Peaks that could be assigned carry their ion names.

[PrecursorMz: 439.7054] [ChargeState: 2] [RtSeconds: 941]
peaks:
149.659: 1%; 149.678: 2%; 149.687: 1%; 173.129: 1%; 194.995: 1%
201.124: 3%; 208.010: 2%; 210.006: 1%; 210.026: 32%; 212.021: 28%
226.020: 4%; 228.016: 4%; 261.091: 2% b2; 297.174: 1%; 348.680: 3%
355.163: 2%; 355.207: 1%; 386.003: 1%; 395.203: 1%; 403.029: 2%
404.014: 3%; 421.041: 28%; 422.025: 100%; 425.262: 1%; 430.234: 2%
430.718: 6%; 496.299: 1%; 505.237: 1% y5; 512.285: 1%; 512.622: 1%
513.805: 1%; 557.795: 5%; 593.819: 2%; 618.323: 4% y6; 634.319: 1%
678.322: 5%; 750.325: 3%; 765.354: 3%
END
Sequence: MEIDASGR (0.90)
Mods: none | Calculated monoisotopic mass: 877.3964 Da | Mass error: -0.1 ppm | Intensity explained: 2% | Cleavages seen: 2 of 7 | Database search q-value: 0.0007 | Observed mass: 877.396 Da | Order taken from the database: M1-E2, D4-R8

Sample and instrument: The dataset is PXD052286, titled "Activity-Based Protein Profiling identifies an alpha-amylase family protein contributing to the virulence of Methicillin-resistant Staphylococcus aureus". The biological material was derived from Staphylococcus aureus. Recorded for this sample: strain: USA300 JE2; material: cells; medium: tryptic soy agar with 100 mM MgCl2; time: 24 h growth; extract: streptavidin enrichment of probe-labelled proteins. Proteins were digested with trypsin. Instrument: LTQ Orbitrap, CID.